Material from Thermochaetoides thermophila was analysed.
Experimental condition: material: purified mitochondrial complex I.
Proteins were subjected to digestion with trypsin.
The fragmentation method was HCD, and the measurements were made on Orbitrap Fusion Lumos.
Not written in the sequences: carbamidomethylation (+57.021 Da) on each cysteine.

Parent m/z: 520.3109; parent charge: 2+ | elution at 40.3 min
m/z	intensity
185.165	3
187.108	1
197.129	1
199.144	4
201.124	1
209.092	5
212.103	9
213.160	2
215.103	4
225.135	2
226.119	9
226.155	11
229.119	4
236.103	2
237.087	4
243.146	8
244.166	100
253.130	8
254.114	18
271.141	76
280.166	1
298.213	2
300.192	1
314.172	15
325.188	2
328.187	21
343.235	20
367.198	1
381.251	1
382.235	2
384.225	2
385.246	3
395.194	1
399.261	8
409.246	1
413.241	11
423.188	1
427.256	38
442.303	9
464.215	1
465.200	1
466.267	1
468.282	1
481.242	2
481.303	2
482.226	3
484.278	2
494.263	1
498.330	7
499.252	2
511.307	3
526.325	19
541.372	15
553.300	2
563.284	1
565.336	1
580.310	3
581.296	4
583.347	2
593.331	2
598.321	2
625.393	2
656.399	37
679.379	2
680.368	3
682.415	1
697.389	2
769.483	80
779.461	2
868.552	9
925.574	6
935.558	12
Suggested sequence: NGVLDVVVPK (prob. 99%)
Mods: none | Molecular formula: C47H82N12O14 | Monoisotopic mass: 1038.6073 Da | Explained intensity: 83% | Backbone bonds with an ion: 8 of 9 | Protein: Putative heat shock protein (CTHT_0042100, G0SAF6) | Protein positions: 173-182 | Neutral mass: 1038.607 Da
Peak annotations: internal VL-CO (185.165) | internal DV-CO (187.108) | internal VP (197.129) | internal VV (199.144) | internal LD-CO (201.124) | internal VL (213.160) | internal DV (215.103) | y2-H2O+ (226.155) | internal LD (229.119) | a3+ (243.146) | y2+ (244.166) | b3-H2O+ (253.130) | b3-NH3+ (254.114) | b3+ (271.141) | internal VVV (298.213) | internal DVV (314.172) | internal VLD (328.187) | y3+ (343.235) | b4-NH3+ (367.198) | b4+ (384.225) | y7++ (385.246) | internal DVVV (413.241) | internal VLDV (427.256) | y4+ (442.303) | b5-H2O+ (481.242) | b5-NH3+ (482.226) | b5+ (499.252) | parent-H2O++ (511.307) | y5+ (541.372) | b6-H2O+ (580.310) | b6-NH3+ (581.296) | b6+ (598.321) | y6+ (656.399) | b7-H2O+ (679.379) | b7-NH3+ (680.368) | b7+ (697.389) | y7+ (769.483) | y8+ (868.552) | y9+ (925.574)